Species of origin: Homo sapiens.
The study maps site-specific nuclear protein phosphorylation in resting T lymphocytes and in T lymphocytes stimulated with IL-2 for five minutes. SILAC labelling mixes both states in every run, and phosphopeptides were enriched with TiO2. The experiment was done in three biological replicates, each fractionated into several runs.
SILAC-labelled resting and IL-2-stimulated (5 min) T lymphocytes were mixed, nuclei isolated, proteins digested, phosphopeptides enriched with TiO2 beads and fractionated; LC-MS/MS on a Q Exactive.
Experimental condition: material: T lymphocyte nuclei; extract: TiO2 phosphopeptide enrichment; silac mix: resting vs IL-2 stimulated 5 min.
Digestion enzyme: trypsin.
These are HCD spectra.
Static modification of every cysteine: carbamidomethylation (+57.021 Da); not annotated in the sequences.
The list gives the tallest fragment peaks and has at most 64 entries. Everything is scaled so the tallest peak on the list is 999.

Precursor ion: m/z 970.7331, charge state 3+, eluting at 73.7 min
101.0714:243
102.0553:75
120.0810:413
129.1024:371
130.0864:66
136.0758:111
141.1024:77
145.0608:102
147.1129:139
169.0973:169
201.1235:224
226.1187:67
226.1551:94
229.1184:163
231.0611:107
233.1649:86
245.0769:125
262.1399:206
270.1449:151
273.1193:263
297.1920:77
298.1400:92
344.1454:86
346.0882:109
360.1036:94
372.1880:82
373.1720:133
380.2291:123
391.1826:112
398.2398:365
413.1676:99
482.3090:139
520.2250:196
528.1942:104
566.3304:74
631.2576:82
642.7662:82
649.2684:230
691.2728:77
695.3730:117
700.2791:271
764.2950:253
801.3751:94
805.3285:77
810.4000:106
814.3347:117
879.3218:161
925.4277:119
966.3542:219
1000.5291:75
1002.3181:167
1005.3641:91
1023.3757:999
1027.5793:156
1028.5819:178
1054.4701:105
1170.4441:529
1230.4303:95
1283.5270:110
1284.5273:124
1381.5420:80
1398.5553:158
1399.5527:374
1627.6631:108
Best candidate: KPATPAEDDEDDDIDLFGSDN[+0.9840]EEEDK
ID confidence: very strong
Other candidates: none found
PTMs: deamidation on N21
Error: +1.4 ppm
Explained intensity: 83%
Protein's organism: Homo sapiens
Fragment ions:
101.0714:243 (?)
102.0553:75 (Imm-E)
120.0810:413 (Imm-F)
129.1024:371 (y(1)-H2O)
130.0864:66 (y(1)-NH3)
136.0758:111 (?)
141.1024:77 (internal-PA-CO)
145.0608:102 (internal-GS)
147.1129:139 (y(1))
169.0973:169 (internal-PA)
201.1235:224 (internal-DI-CO)
226.1187:67 (?)
226.1551:94 (b(2))
229.1184:163 (internal-DI)
231.0611:107 (internal-DD)
233.1649:86 (?)
245.0769:125 (internal-ED)
262.1399:206 (y(2))
270.1449:151 (internal-PAT)
273.1193:263 (?)
297.1920:77 (b(3))
298.1400:92 (internal-PAE)
344.1454:86 (internal-DDI)
346.0882:109 (internal-DDD)
360.1036:94 (internal-EDD)
372.1880:82 (?)
373.1720:133 (y(3)-H2O)
380.2291:123 (b(4)-H2O)
391.1826:112 (y(3))
398.2398:365 (b(4))
413.1676:99 (internal-PAED)
482.3090:139 (?)
520.2250:196 (y(4))
528.1942:104 (internal-PAEDD)
566.3304:74 (b(6))
631.2576:82 (y(5)-H2O)
642.7662:82 (b(12) 2+)
649.2684:230 (y(5))
691.2728:77 (b(13)-H2O 2+)
695.3730:117 (b(7))
700.2791:271 (b(13) 2+)
764.2950:253 (y(6))
801.3751:94 (?)
805.3285:77 (b(15)-H2O 2+)
810.4000:106 (b(8))
814.3347:117 (b(15) 2+)
879.3218:161 (y(7))
925.4277:119 (b(9))
966.3542:219 (y(8))
1000.5291:75 (?)
1002.3181:167 (?)
1005.3641:91 (y(9)-H2O)
1023.3757:999 (y(9))
1027.5793:156 (?)
1028.5819:178 (?)
1054.4701:105 (b(10))
1170.4441:529 (y(10))
1230.4303:95 (?)
1283.5270:110 (y(11))
1284.5273:124 (b(12))
1381.5420:80 (b(13)-H2O)
1398.5553:158 (y(12))
1399.5527:374 (b(13))
1627.6631:108 (b(15))